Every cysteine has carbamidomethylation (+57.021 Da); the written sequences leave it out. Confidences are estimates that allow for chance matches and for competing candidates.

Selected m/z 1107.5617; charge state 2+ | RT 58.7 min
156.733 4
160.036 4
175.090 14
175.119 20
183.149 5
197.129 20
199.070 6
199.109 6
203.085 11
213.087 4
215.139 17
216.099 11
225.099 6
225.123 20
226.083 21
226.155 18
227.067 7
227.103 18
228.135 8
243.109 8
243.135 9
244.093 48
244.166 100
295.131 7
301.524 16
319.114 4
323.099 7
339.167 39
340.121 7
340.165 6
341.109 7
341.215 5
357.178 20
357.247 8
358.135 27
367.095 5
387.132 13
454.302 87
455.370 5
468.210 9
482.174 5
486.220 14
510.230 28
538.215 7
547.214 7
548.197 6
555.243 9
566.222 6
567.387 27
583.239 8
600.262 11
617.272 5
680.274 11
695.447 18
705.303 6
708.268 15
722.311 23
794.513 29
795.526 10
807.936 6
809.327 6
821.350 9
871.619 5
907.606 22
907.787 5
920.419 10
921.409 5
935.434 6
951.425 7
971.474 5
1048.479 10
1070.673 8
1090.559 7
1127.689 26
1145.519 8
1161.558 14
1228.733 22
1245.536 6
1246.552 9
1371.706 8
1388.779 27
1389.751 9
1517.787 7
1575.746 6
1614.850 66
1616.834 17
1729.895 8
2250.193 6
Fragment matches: [(199.109, "internal-PE-CO"), (215.139, "a2"), (216.099, "internal-NE-CO"), (225.123, "b2-H2O"), (226.083, "internal-NE-H2O"), (226.155, "y2-H2O"), (227.103, "internal-PE"), (228.135, "internal-LN"), (243.135, "b2"), (244.093, "internal-NE"), (244.166, "y2"), (339.167, "b3-H2O"), (357.178, "b3"), (357.247, "y3"), (358.135, "internal-NEN"), (387.132, "internal-PEC"), (454.302, "y4"), (468.210, "b4-H2O"), (482.174, "internal-CTGY"), (486.220, "b4"), (567.387, "y5"), (583.239, "b5-NH3"), (600.262, "b5"), (695.447, "y6"), (708.268, "internal-PECTGY"), (794.513, "y7"), (807.936, "y14++"), (809.327, "b7-NH3"), (907.606, "y8"), (1070.673, "y9"), (1127.689, "y10"), (1228.733, "y11"), (1388.779, "y12"), (1517.787, "y13"), (1614.850, "y14")]
Top candidate: ELNENPECTGYIVQLPLPK
Chance of being right: 0.99
Mods: only the fixed ones
Calculated mass: 2213.1038 Da
Error: +2.3 ppm
Explained intensity: 64%
From protein: Bifunctional protein FolD (folD, A0ABY6IAA0)
Position in protein: 84-102
Order not fixed by the main ion series: E1-L2, P18-K19

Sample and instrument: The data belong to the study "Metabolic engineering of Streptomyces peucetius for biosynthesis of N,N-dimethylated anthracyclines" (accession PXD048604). Source organism: Streptomyces peucetius subsp. caesius. Proteins were digested with trypsin. The mass spectrometer used was Q Exactive HF, with HCD as the fragmentation method.